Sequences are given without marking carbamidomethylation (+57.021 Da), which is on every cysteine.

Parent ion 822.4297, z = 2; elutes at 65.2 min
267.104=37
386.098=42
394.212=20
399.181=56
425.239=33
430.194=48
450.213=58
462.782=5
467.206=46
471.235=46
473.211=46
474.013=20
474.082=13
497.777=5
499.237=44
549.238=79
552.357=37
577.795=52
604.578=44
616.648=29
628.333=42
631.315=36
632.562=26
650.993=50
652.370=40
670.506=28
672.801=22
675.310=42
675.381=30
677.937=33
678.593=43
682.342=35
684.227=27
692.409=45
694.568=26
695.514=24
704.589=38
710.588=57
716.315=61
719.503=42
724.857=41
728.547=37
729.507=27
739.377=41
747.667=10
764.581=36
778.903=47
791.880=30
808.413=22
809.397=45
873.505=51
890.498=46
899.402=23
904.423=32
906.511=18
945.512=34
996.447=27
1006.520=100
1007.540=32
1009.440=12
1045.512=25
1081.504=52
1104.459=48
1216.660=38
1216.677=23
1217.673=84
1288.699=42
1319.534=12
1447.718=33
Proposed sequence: PVCAPITCPPPPIPK
Match probability: 0.70
Observed mass: 1642.845 Da
Peak assignments: 739.377: b7, 899.402: b8, 996.447: b9, 1006.520: y9, 1216.677: y11, 1447.718: y13

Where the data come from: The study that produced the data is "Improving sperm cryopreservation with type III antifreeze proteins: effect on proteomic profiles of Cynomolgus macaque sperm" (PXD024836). The sample: organism: Macaca fascicularis; material: sperm. The digesting enzyme was trypsin. The experiment used timsTOF Pro as its mass spectrometer.